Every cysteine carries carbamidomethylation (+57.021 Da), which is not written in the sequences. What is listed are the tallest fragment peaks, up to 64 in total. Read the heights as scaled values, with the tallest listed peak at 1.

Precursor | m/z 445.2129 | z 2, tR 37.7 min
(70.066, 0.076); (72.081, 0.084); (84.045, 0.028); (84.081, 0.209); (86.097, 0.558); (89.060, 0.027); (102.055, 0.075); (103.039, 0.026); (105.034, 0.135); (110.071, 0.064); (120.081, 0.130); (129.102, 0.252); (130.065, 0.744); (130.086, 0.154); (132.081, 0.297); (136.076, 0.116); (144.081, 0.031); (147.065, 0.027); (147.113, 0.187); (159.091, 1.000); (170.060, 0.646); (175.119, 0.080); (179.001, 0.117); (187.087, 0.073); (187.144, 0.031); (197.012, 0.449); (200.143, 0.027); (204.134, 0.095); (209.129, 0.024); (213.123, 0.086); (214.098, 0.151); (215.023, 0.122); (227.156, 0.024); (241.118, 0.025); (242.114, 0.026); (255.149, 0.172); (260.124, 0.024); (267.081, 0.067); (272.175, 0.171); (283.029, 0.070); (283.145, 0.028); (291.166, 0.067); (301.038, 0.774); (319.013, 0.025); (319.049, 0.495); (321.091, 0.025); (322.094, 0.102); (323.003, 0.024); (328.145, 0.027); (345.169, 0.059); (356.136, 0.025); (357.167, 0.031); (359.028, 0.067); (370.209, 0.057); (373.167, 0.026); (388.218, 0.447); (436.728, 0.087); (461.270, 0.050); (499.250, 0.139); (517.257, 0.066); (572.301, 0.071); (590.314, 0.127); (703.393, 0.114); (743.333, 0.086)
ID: WWEPSGK (confidence 99%)
Chemical formula: C43H56N10O11
Theoretical neutral mass: 888.4130 Da
Mass error: -2.0 ppm
Explained intensity: 30%
Bond coverage: 5 of 6
Precursor neutral mass: 888.411 Da
Residues whose order the peaks leave open: none
Matched peaks: 70.066: immonium P | 84.045: immonium E-H2O | 84.081: immonium K-NH3 | 102.055: immonium E | 129.102: y1-H2O | 130.086: y1-NH3 | 147.113: y1 | 159.091: immonium W | 204.134: y2 | 242.114: int. PSG | 291.166: y3 | 345.169: a2 | 370.209: y4-H2O | 373.167: b2 | 388.218: y4 | 499.250: y5-H2O | 517.257: y5

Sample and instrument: The analysed material came from Homo sapiens. Conditions of this sample: strain: LoVo. The proteins were cleaved with trypsin. These are HCD spectra.